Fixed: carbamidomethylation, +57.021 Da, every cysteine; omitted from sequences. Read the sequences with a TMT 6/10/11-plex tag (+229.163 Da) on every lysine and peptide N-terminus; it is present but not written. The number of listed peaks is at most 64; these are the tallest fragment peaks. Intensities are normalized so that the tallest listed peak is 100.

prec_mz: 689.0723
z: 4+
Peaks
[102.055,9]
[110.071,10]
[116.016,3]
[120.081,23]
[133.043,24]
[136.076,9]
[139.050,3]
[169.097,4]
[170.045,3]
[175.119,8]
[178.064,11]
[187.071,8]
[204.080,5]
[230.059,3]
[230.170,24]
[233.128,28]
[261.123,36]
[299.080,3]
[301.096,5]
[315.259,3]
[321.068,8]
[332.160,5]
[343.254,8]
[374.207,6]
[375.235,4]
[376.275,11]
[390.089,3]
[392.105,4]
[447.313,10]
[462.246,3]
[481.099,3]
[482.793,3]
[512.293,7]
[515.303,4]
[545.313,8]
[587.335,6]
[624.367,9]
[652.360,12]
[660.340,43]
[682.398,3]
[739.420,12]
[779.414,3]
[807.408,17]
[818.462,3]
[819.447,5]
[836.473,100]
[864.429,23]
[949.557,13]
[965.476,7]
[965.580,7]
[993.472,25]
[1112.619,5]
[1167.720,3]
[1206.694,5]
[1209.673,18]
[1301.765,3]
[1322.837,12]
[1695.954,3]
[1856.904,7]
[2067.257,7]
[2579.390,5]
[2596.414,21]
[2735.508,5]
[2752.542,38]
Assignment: ISDDFGECCCAPYLPGGLHSIR
Match confidence: firm
Theoretical neutral mass: 2752.2610 Da | Error: -0.3 ppm | Backbone bonds with an ion: 15 of 21 | Source protein: Cornifelin (CNFN, Q9BYD5) | Location: 52-73 | Stretches of unproven order: S2-D3, C8-A11, G17-L18, S20-I21
Interpreted peaks: {"E immonium": 102.055, "H immonium": 110.071, "F immonium": 120.081, "C(cam) immonium": 133.043, "Y immonium": 136.076, "internal AP": 169.097, "y1": 175.119, "internal GE": 187.071, "whole tag": 230.170, "internal PY-CO": 233.128, "internal PY": 261.123, "a1": 315.259, "internal CC": 321.068, "internal APY": 332.160, "b1": 343.254, "internal PYL": 374.207, "y3": 375.235, "internal CCA": 392.105, "internal PGGLH": 462.246, "internal CCC": 481.099, "y4": 512.293, "b3": 545.313, "b4": 660.340, "y6": 682.398, "y7": 739.420, "a5": 779.414, "b5": 807.408, "y8-H2O": 818.462, "y8-NH3": 819.447, "y8": 836.473, "b6": 864.429, "y9": 949.557, "a7": 965.476, "b7": 993.472, "y10": 1112.619, "y11": 1209.673}

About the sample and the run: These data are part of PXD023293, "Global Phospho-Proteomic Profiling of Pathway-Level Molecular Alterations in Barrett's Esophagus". Taxon: Homo sapiens. The digest was prepared with trypsin. Which instrument? Q Exactive HF-X. The peak lists were processed by MaxQuant, which moves fragments of known charge to their 1+ m/z.